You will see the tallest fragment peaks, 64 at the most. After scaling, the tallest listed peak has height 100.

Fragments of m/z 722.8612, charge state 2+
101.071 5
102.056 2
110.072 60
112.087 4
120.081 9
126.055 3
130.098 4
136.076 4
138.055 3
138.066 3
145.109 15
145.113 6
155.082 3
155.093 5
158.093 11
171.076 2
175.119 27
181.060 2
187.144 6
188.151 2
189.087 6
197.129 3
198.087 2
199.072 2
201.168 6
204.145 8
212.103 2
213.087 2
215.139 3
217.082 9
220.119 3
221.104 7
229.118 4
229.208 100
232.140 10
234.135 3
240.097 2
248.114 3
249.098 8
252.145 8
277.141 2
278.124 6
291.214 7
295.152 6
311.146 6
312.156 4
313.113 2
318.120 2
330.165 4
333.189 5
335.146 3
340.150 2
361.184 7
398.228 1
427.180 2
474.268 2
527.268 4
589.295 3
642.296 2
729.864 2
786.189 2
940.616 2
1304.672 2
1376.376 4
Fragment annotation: 175.12 y1, 527.27 y4, 642.30 y5, 232.14 b1, 361.18 b2, 474.27 b3, 589.30 b4, 158.09 y1-NH3, 295.15 y2-NH3, 204.15 a1, 333.19 a2, 312.16 int(LDT-H2O), 330.17 int(LDT), 101.07 imm(Q), 102.06 imm(E), 110.07 imm(H), 112.09 imm(R-NH3), 145.11 whole tag
Peptide: [+144.1021]-SELDTIDSQHR - confident
Error: +0.2 ppm | Cleavages seen: 7 of 10 | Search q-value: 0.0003 | Stretches of unproven order: T5-I6, S8-H10

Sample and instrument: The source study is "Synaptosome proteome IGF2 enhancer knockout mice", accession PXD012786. Sampled organism(s): Mus musculus. Striatal synaptosomes isolated by sucrose gradient, run briefly into SDS-PAGE, in-gel trypsin digestion, iTRAQ 4-plex labelling, high-pH reverse-phase fractionation (8 fractions), nano-LC-MS/MS on Q Exactive HF-X, data-dependent acquisition. Experimental condition: strain: 129S1 background; material: striatal synaptosomes; itraq channels: wild type and Igf2 enhancer knockout striatum pools. Digestion enzyme: trypsin.